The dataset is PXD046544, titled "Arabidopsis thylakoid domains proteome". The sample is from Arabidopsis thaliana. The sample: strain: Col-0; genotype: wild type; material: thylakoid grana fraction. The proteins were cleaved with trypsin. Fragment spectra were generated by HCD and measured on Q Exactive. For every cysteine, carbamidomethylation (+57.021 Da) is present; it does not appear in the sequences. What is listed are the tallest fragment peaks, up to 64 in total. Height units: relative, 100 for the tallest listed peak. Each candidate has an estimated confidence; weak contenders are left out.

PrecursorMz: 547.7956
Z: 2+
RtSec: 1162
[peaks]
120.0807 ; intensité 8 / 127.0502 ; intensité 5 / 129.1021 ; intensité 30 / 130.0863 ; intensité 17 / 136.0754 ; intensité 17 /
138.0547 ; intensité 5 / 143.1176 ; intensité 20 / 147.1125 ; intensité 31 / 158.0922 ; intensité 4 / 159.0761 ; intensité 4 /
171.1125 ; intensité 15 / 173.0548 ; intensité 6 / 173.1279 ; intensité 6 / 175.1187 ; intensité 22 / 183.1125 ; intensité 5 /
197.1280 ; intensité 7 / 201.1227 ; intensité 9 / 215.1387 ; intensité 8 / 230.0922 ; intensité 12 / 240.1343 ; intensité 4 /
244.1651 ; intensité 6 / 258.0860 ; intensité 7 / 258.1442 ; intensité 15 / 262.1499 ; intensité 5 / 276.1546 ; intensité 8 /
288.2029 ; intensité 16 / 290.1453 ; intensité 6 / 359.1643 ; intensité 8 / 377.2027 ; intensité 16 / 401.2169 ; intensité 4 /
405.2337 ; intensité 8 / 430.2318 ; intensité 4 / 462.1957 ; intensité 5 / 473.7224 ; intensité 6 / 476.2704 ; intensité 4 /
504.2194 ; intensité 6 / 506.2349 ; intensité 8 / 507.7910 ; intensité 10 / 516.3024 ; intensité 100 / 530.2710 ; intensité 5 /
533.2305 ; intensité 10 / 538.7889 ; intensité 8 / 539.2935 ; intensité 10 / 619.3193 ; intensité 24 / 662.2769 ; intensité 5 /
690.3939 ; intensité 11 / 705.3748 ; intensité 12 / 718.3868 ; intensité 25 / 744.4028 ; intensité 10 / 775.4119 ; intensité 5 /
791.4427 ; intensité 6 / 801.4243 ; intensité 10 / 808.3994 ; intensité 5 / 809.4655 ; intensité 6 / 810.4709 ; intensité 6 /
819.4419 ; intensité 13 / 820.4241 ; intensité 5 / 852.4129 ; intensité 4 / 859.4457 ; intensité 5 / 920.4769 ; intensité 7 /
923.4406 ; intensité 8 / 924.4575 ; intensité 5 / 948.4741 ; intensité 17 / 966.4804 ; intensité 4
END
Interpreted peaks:
ion	m/z
imm F	120.0807
y1-H2O	129.1021
y1-NH3	130.0863
y1	147.1125
y2-H2O	258.1442
y2	276.1546
b3	359.1643
y3	377.2027
b7-H2O++	401.2169
y4	476.2704
b4	506.2349
parent-H2O++	538.7889
parent-H2O++ iso1	539.2935
b5	619.3193
a6	690.3939
b6	718.3868
a7	791.4427
b7-H2O	801.4243
b7	819.4419
y8-H2O	920.4769
b8	948.4741
Sequence: RSDFLVTEK - secure, 99%
Molecular formula: C48H79N13O16
Monoisotopic mass: 1093.5768 Da
Error: -0.1 ppm
Explained intensity: 40%
Measured neutral mass: 1093.577 Da
Stretches of unproven order: R1-D3